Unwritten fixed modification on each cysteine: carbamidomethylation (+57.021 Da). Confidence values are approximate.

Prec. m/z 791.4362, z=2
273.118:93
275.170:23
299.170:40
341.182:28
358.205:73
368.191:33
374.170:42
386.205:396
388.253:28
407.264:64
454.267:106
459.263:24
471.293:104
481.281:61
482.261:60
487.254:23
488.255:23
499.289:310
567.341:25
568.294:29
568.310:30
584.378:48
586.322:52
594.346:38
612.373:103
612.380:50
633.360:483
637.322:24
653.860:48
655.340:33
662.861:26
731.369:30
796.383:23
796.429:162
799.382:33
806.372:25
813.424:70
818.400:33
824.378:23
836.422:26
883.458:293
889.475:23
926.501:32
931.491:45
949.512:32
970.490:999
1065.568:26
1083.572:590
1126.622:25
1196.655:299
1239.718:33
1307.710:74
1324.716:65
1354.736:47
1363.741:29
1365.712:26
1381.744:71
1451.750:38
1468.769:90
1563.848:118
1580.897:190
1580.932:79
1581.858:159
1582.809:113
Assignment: ISGQLLSSYPEFIK - 99%
Modifications: none
Molecular formula: C74H116N16O22
Calculated monoisotopic mass: 1580.8450 Da
Intensity explained: 74%
Bonds covered: 10 of 13
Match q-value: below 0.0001
Protein: Aspartate ammonia-lyase (aspA, A0A3M7L7V0)
Location: 35-48
Species: Chryseobacterium nematophagum
Neutral mass: 1580.858 Da
Labelled peaks: 970.490: y8, 1083.572: y9, 633.360: y5, 386.205: b4, 499.289: b5, 1196.655: y10, 883.458: y7, 796.429: y6, 1581.858: precursor, 471.293: a5, 612.373: b6, 273.118: int SGQ, 1468.769: y13, 1381.744: y12, 1324.716: y11, 407.264: y3, 481.281: b5-H2O, 482.261: b5-NH3, 653.860: y11-H2O^2, 584.378: a6, 931.491: b9-H2O, 374.170: int PEF, 299.170: int GQL, 1451.750: y13-NH3, 368.191: b4-H2O, 662.861: y11^2, 1065.568: y9-H2O, 487.254: int PEFI

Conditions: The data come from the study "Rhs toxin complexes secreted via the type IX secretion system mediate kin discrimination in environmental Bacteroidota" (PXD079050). Sample organism: Chryseobacterium nematophagum. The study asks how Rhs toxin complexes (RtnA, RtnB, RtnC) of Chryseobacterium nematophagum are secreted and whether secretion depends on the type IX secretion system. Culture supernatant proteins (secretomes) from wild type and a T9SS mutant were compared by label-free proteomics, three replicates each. Sample details: material: culture supernatant (secreted proteins); time: overnight culture; extract: TCA precipitation. The protease used was trypsin. Measurements were performed with timsTOF HT as the instrument.